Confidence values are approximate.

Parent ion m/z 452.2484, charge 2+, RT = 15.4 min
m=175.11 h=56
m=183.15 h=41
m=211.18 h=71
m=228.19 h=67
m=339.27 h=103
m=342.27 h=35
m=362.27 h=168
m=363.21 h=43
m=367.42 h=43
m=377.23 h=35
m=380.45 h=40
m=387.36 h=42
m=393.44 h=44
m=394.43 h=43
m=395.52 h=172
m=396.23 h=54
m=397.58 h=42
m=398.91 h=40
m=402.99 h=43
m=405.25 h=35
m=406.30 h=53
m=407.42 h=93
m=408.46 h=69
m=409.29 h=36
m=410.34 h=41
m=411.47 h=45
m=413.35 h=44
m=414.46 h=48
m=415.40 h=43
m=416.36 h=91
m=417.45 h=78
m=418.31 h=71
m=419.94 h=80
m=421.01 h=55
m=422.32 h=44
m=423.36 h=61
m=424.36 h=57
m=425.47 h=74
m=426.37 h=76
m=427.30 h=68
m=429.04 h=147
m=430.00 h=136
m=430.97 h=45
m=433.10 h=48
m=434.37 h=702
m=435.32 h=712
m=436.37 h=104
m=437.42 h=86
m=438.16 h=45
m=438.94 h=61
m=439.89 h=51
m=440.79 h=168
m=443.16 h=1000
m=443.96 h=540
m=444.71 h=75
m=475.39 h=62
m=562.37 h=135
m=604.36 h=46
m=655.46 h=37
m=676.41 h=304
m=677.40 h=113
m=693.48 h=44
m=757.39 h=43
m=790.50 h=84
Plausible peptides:
1. LNNSISQK [99%]
Modified residues: none
Elemental formula: C37H66N12O14
Monoisotopic mass: 902.4821 Da
Error: +0.1 ppm
Share of listed intensity explained: 29%
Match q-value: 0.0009
Stretches of unproven order: S6-Q7
Assignments:
m=175.11 h=56 (?)
m=183.15 h=41 (?)
m=211.18 h=71 (b2-NH3)
m=228.19 h=67 (b2)
m=339.27 h=103 (?)
m=342.27 h=35 (b3)
m=362.27 h=168 (y3)
m=363.21 h=43 (y3 iso1)
m=367.42 h=43 (?)
m=377.23 h=35 (?)
m=380.45 h=40 (?)
m=387.36 h=42 (?)
m=393.44 h=44 (?)
m=394.43 h=43 (?)
m=395.52 h=172 (?)
m=396.23 h=54 (?)
m=397.58 h=42 (?)
m=398.91 h=40 (?)
m=402.99 h=43 (?)
m=405.25 h=35 (?)
m=406.30 h=53 (?)
m=407.42 h=93 (?)
m=408.46 h=69 (?)
m=409.29 h=36 (?)
m=410.34 h=41 (?)
m=411.47 h=45 (?)
m=413.35 h=44 (?)
m=414.46 h=48 (?)
m=415.40 h=43 (?)
m=416.36 h=91 (?)
m=417.45 h=78 (?)
m=418.31 h=71 (?)
m=419.94 h=80 (?)
m=421.01 h=55 (?)
m=422.32 h=44 (?)
m=423.36 h=61 (?)
m=424.36 h=57 (?)
m=425.47 h=74 (?)
m=426.37 h=76 (?)
m=427.30 h=68 (?)
m=429.04 h=147 (?)
m=430.00 h=136 (?)
m=430.97 h=45 (?)
m=433.10 h=48 (?)
m=434.37 h=702 (?)
m=435.32 h=712 (?)
m=436.37 h=104 (?)
m=437.42 h=86 (?)
m=438.16 h=45 (?)
m=438.94 h=61 (?)
m=439.89 h=51 (?)
m=440.79 h=168 (?)
m=443.16 h=1000 (prec-H2O 2+)
m=443.96 h=540 (?)
m=444.71 h=75 (?)
m=475.39 h=62 (y4)
m=562.37 h=135 (y5)
m=604.36 h=46 (?)
m=655.46 h=37 (?)
m=676.41 h=304 (y6)
m=677.40 h=113 (y6 iso1)
m=693.48 h=44 (?)
m=757.39 h=43 (b7)
m=790.50 h=84 (y7)

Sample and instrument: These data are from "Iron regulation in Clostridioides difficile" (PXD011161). The biological source of the sample is Clostridioides difficile 050-P50-2011. Conditions of this sample: material: cells (cytoplasmic proteome); genotype: wild type; treatment: low iron; dose: 0.2 µM iron; time: exponential growth phase; medium: Clostridium difficile minimal medium (CDMM). Proteolytic enzyme: trypsin. Recorded with CID fragmentation (instrument: LTQ Orbitrap Elite). MS2 resolution: low (0.5 m/z tolerance).